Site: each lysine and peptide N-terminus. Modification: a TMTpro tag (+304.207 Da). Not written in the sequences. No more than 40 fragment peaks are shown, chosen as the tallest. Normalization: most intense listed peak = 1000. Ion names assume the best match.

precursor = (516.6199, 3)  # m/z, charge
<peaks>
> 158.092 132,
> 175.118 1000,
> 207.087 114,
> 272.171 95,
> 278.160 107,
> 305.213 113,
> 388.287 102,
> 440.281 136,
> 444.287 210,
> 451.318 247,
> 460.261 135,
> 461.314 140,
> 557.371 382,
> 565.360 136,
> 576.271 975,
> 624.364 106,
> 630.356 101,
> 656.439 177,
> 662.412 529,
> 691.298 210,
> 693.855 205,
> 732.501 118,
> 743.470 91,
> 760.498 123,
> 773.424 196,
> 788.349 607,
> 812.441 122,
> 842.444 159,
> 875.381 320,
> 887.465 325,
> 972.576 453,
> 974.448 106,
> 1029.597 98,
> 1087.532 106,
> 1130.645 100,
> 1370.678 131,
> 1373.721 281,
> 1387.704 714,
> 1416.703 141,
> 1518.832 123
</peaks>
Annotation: y1 (175.118); y5 (576.271); y6 (691.298); y7 (788.349); y8 (875.381); y9 (974.448); y10 (1087.532); b1 (461.314); b4 (760.498); b6 (972.576); b7 (1029.597); b8 (1130.645); b10 (1373.721); y1-NH3 (158.092); b2-NH3 (557.371); b3-NH3 (656.439); b4-NH3 (743.470); a4 (732.501); whole tag (305.213)
Peptide: RLVSPDGTQDR, high
Mods: only the fixed ones
Molecular formula: C58[13C]7H111N19[15N]2O22
Precursor mass error: -0.6 ppm
Cleavages seen: 9 of 10
Observed mass: 1546.838 Da
Order not fixed by the main ion series: Q9-D10

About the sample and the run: Source organism: Mus musculus. Protease used: trypsin. Instrument: Orbitrap Fusion Lumos.